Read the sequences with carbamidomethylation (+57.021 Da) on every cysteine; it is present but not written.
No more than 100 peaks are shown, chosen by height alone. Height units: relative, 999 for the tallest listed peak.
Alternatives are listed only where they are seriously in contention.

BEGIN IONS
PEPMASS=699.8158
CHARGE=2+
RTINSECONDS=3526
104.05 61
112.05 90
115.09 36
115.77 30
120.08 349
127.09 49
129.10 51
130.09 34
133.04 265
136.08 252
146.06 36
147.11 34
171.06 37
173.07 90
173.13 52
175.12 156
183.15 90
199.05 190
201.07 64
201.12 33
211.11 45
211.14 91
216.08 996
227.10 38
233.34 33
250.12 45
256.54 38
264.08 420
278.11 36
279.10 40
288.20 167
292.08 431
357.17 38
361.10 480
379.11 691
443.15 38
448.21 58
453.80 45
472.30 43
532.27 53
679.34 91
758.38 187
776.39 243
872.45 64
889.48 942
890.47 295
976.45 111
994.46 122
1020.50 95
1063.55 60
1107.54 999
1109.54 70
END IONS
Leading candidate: CMSMPLFREDL
P(correct): 99%
Formula: C59H95N15O18S3
Precursor error: +2.1 ppm
Bonds covered: 5 of 10
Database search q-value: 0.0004
Observed mass: 1397.617 Da
Fragment assignments: 104.05 = immonium M; 120.08 = immonium F; 133.04 = a1; 183.15 = PL-CO internal; 211.14 = PL internal; 264.08 = a2; 292.08 = b2; 361.10 = b3-H2O; 379.11 = b3; 532.27 = y4; 679.34 = y5; 758.38 = PLFRED internal; 872.45 = y7-NH3; 889.48 = y7; 1107.54 = y9

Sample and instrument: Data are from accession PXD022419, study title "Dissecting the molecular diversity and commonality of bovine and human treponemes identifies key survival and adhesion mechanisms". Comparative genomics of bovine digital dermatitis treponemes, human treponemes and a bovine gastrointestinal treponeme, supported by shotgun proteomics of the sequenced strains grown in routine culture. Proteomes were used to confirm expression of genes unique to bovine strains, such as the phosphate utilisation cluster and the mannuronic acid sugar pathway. Sample conditions: organism: Treponema pedis; material: cell pellet. Digestion was done with trypsin. The data come from Q Exactive.